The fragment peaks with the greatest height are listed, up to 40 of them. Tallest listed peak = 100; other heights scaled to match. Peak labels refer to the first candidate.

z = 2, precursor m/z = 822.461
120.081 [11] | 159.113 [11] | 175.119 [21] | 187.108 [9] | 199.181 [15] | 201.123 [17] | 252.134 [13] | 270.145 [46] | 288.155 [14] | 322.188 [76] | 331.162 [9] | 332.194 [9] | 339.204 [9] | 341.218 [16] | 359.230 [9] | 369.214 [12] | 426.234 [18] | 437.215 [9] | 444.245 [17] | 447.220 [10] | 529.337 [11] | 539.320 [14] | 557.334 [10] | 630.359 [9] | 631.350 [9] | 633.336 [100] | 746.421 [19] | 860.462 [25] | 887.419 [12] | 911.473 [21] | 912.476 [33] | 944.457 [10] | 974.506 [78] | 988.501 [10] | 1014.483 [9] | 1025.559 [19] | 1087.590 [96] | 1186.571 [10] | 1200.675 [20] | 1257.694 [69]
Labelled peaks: imm(F) = 120.08 | int. SV-28 = 159.11 | y1 = 175.12 | int. SV = 187.11 | b2 = 201.12 | b3-18 = 270.15 | b3 = 288.16 | y2 = 322.19 | int. SSVG = 331.16 | int. IIN = 341.22 | b4-18 = 369.21 | b5-18 = 426.23 | y3 = 437.22 | b5 = 444.25 | a6 = 529.34 | b6-18 = 539.32 | b6 = 557.33 | y5 = 633.34 | y6 = 746.42 | y7 = 860.46 | y8 = 974.51 | y9 = 1087.59 | y10 = 1200.68 | y11 = 1257.69
Peptide call: LSSVGIINNLPVDFR, probability 99%
Calculated mass: 1642.9043 Da
Explained intensity: 78%
Cleavages seen: 12 of 14
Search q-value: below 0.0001
Neutral mass: 1642.907 Da
Stretches of unproven order: L1-S2, P11-V12

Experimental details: Conditions of this sample: organism: Synechococcus; treatment: cyanophage infection. The digestion used trypsin. Which instrument and fragmentation? Q Exactive and HCD.